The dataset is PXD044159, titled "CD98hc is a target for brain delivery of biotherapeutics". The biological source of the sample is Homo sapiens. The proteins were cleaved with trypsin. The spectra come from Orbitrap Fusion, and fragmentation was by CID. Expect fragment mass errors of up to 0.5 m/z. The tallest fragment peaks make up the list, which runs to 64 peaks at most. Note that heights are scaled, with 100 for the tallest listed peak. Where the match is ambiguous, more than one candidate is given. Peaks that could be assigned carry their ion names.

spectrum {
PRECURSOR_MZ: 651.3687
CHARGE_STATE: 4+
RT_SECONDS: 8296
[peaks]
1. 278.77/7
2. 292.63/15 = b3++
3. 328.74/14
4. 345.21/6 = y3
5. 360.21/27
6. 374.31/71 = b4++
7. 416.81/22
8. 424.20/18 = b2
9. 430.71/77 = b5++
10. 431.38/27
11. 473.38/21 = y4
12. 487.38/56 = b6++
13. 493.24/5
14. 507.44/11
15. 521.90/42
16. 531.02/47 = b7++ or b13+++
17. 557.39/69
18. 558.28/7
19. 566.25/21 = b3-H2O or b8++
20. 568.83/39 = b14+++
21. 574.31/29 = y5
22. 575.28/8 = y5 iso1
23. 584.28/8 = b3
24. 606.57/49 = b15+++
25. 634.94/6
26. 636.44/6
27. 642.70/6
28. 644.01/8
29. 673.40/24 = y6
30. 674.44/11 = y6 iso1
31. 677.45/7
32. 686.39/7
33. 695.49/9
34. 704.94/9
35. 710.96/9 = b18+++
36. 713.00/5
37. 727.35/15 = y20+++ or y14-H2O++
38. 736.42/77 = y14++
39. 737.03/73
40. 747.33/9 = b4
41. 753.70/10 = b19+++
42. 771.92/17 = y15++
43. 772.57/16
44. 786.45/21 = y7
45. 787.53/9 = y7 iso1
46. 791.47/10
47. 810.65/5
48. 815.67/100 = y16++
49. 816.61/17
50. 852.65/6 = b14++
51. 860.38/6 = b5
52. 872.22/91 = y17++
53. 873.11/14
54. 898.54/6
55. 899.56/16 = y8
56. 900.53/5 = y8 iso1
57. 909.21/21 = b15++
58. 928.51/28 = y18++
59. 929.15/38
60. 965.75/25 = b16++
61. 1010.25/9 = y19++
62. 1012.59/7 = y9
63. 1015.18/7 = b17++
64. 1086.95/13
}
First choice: (+229.16)-GHC(+57.02)YLLSAPGPHALLLVTQLGR 0.99
Modified residues: a TMT 6/10/11-plex tag on the N-terminus and carbamidomethylation on C3
Formula: C115[13C]4H193N32[15N]O30S
Intensity explained: 67%
Bonds covered: 14 of 21
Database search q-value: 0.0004
Taxon: Homo sapiens
Order taken from the database: G1-H2, P9-A13, L20-R22